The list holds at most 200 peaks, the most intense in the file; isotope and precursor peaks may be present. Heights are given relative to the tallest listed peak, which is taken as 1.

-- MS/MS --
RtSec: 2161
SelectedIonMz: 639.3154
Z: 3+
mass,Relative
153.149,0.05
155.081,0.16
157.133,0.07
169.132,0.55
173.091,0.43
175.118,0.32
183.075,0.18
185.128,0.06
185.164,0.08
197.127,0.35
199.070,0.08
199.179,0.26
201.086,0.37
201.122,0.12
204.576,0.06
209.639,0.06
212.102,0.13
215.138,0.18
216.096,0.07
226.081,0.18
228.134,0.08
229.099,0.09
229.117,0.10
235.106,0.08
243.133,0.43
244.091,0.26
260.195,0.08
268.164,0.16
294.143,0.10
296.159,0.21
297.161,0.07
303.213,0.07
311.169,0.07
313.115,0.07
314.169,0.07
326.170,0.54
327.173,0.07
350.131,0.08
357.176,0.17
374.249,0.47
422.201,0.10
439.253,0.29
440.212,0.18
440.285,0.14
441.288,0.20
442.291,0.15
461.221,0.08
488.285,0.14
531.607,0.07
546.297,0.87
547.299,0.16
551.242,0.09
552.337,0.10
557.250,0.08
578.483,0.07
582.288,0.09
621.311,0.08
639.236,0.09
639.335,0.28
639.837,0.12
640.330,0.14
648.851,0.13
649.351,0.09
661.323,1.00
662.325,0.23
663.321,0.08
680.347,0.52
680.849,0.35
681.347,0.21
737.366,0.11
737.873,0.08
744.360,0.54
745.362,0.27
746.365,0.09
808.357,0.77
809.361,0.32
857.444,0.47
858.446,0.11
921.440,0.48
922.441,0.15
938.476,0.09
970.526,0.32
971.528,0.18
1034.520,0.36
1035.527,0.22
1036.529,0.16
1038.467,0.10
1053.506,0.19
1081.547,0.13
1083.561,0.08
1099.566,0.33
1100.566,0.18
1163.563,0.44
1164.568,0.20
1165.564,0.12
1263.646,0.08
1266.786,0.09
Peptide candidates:
1. EALENPVELLM(ox)N(deam)GDAKR 99%
Calculated monoisotopic mass: 1914.9357 Da
Explained intensity: 79%
Bond coverage: 13 of 16
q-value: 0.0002
Protein match: Dihydrolipoyllysine-residue succinyltransferase component of 2-oxoglutarate dehydrogenase complex (Fjoh_1255, A5FKI1)
Location: 395-411
Species: Flavobacterium johnsoniae
Precursor neutral mass: 1914.924 Da
Residues whose order the peaks leave open: E1-A2, P6-V7, G13-D14
Explained peaks: 661.323 is y6+ | 546.297 is y5+ | 808.357 is y7+ | 169.132 is int. PV-CO | 326.170 is int. PVE | 744.360 is y7-CH4SO+ | 680.347 is y12++ | 921.440 is y8+ | 374.249 is y3+ | 857.444 is y8-CH4SO+ | 1163.563 is y10+ | 173.091 is a2+ | 243.133 is int. LE | 201.086 is b2+ | 1034.520 is y9+ | 680.849 is y12++ iso1 | 197.127 is int. PV | 1099.566 is y10-CH4SO+ | 175.118 is y1+ | 809.361 is y7+ iso1 | 970.526 is y9-CH4SO+ | 439.253 is int. PVEL | 745.362 is y7-CH4SO+ iso1 | 244.091 is int. EN | 662.325 is y6+ iso1 | 1035.527 is y9+ iso1 | 681.347 is y12++ iso2 | 296.159 is b3-H2O+ | 1164.568 is y10+ iso1 | 1100.566 is y10-CH4SO+ iso1 | 971.528 is y9-CH4SO+ iso1 | 215.138 is int. LE-CO | 183.075 is b2-H2O+ | 440.212 is int. ENPV | 226.081 is int. EN-H2O | 357.176 is int. LEN | 1036.529 is y9+ iso2 | 547.299 is y5+ iso1 | 922.441 is y8+ iso1 | 212.102 is int. NP | 1165.564 is y10+ iso2 | 201.122 is int. VE-CO | 858.446 is y8-CH4SO+ iso1 | 737.366 is y13++ | 552.337 is int. PVELL | 229.117 is int. VE | 582.288 is y10++ | 746.365 is y7-CH4SO+ iso2 | 737.873 is y13++ iso1 | 461.221 is y8++ | 557.250 is b5+ | 303.213 is y2+ | 157.133 is int. AL-CO | 216.096 is int. EN-CO | 297.161 is b3-H2O+ iso1 | 327.173 is int. PVE iso1 | 311.169 is int. NPV | 314.169 is b3+ | 185.128 is int. AL

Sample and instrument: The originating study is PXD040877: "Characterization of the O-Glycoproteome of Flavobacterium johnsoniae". Sample source (organism): Flavobacterium johnsoniae UW101. The sample: strain: UW101; material: soluble fraction; extract: SDS-PAGE gel bands, trypsin digest. Protease for the digest: trypsin. Spectrometer: Orbitrap Fusion Lumos.